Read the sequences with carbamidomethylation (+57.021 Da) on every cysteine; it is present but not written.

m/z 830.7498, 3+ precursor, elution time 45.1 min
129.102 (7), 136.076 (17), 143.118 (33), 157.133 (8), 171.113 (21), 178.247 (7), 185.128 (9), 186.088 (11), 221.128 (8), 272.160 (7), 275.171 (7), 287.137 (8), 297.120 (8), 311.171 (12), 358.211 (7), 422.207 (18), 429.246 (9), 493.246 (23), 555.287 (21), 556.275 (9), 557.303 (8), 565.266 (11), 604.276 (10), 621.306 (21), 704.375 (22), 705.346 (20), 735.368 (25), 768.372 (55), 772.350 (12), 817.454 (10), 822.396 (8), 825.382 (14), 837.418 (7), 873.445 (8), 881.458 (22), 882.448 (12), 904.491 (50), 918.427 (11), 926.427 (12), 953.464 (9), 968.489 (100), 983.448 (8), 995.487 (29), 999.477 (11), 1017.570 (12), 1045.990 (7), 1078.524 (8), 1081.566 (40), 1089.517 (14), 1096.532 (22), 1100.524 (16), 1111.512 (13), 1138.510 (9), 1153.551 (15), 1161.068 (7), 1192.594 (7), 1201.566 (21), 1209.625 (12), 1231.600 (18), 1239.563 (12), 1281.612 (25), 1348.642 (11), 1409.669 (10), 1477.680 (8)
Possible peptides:
- AVTGYKDPYTGQQISLFQAM(ox)QK [99%]
Formula: C111H172N28O35S | Monoisotopic mass: 2489.2261 Da | Bond coverage: 15 of 21 | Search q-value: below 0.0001 | Organism: Homo sapiens | Observed mass: 2489.228 Da
Peaks accounted for:
* 129.102 = y1-H2O
* 136.076 = imm. Y
* 143.118 = a2
* 171.113 = b2
* 186.088 = int. GQ
* 272.160 = b3
* 275.171 = y2
* 287.137 = int. TGQ
* 311.171 = b4-H2O
* 358.211 = y3-CH4SO
* 422.207 = y3
* 429.246 = y4-CH4SO
* 493.246 = y4
* 557.303 = y5-CH4SO
* 604.276 = y5-NH3
* 621.306 = y5
* 704.375 = y6-CH4SO
* 705.346 = b13 2+
* 735.368 = b7
* 768.372 = y6
* 817.454 = y7-CH4SO
* 881.458 = y7
* 904.491 = y8-CH4SO
* 968.489 = y8
* 995.487 = b9
* 1017.570 = y9-CH4SO
* 1078.524 = b10-H2O
* 1081.566 = y9
* 1096.532 = b10
* 1153.551 = b11
* 1192.594 = y10-NH3
* 1209.625 = y10
* 1281.612 = b12
* 1409.669 = b13

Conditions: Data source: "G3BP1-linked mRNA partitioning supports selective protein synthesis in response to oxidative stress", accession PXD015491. Sample origin: Homo sapiens. Sample details: strain: PC-3; material: cells; extract: streptavidin pull-down of APEX-biotinylated proteins; silac mix: light empty-vector APEX control and heavy APEX-G3BP1. Proteins were digested with trypsin. MS/MS on Orbitrap Fusion Lumos, fragmentation by HCD.